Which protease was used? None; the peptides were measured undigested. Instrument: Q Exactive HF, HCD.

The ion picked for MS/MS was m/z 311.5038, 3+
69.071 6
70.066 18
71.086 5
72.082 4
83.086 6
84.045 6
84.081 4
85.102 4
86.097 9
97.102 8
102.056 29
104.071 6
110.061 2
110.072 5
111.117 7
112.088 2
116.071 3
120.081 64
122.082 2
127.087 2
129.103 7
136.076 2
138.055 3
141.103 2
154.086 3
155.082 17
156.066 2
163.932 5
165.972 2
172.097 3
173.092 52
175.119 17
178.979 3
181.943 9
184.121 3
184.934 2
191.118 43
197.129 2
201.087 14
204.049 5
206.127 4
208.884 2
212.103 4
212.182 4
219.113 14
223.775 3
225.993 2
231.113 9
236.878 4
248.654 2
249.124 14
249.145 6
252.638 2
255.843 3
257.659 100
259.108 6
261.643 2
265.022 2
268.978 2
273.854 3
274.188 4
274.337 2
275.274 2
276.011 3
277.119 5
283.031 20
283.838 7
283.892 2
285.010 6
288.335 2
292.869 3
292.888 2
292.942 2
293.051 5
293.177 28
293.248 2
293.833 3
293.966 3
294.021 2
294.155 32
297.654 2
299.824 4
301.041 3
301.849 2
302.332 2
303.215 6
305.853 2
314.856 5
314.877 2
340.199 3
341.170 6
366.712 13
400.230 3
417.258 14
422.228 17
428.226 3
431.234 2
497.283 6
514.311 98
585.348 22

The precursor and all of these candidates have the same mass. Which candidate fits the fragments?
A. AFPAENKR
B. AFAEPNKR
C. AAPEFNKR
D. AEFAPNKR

D, AEFAPNKR. Tally of matched b and y ions: 5 for A, 7 for B, 4 for C and 10 for D.

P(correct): 99%
Interpreted peaks: 70.07 -> immonium P, 84.05 -> immonium E-H2O, 84.08 -> immonium K-NH3, 102.06 -> immonium E, 112.09 -> immonium R-NH3, 120.08 -> immonium F, 173.09 -> a(2), 175.12 -> y(1), 191.12 -> internal-FA-CO, 201.09 -> b(2), 212.10 -> internal-PN, 219.11 -> internal-FA, 249.12 -> internal-EF-CO, 249.15 -> y(4)-NH3^2, 257.66 -> y(4)^2, 259.11 -> internal-EF-H2O, 277.12 -> internal-EF, 293.18 -> y(5)^2, 303.22 -> y(2), 340.20 -> internal-PNK, 366.71 -> y(6)^2, 400.23 -> y(3)-NH3, 417.26 -> y(3), 422.23 -> y(7)-H2O^2, 431.23 -> y(7)^2, 497.28 -> y(4)-NH3, 514.31 -> y(4), 585.35 -> y(5)